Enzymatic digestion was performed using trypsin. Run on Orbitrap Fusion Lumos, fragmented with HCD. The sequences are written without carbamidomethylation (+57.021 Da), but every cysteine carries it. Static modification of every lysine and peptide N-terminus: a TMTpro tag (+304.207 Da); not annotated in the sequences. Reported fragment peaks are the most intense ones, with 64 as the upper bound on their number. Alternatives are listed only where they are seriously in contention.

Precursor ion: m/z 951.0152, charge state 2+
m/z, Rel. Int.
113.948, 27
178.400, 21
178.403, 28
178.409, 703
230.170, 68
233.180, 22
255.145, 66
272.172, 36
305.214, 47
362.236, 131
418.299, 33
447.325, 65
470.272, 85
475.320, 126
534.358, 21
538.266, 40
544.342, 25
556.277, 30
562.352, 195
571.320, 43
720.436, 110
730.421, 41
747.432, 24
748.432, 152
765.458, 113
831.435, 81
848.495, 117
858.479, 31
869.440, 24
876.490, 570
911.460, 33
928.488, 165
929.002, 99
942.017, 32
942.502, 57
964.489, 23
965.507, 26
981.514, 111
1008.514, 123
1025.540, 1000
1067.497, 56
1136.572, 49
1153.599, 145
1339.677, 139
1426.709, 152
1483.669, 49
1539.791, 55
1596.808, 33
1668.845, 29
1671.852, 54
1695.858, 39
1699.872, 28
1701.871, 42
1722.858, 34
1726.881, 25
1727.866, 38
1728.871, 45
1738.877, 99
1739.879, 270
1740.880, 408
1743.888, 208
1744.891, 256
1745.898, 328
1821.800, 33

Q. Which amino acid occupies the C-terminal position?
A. R (arginine).

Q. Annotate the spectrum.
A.
y2	272.172
y4	470.272
y5	571.320
y7	831.435
y8	928.488
y9	1025.540
y10	1153.599
y11	1339.677
y12	1426.709
y13	1539.791
b1	362.236
b2	475.320
b3	562.352
b4	748.432
b5	876.490
y2-17	255.145
y8-17	911.460
y9-17	1008.514
y10-17	1136.572
b3-18	544.342
b4-18	730.421
b5-18	858.479
a2	447.325
a3	534.358
a4	720.436
a5	848.495
precursor-18^2+	942.017
precursor-17^2+	942.502
internal PPPYT	556.277
tag ion	305.214

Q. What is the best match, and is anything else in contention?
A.
1. GLSWQPPPYTPTPR - 99%